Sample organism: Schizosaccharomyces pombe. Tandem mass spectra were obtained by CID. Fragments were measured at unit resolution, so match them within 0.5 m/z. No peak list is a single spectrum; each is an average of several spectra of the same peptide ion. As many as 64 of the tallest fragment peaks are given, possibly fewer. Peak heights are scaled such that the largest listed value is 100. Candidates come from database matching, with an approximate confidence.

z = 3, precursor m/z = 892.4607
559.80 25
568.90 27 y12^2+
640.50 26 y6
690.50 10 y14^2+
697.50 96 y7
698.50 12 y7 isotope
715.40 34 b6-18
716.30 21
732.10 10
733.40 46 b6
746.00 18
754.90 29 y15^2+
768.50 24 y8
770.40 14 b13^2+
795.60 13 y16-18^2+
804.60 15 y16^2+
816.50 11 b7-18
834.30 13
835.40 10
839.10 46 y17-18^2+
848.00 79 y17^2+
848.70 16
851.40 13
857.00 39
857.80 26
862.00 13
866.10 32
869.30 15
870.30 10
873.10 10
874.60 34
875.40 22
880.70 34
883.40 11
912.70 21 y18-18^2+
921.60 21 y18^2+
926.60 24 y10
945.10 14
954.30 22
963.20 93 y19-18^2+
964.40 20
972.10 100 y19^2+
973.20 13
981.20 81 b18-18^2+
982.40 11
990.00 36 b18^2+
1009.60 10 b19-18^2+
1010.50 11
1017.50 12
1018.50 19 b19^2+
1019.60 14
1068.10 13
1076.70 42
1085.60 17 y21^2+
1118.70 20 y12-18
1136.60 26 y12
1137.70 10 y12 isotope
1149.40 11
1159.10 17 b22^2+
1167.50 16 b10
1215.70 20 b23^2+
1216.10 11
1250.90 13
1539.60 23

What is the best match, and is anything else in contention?
EYNVNITFSVENEPLGTAGPLALAR 0.99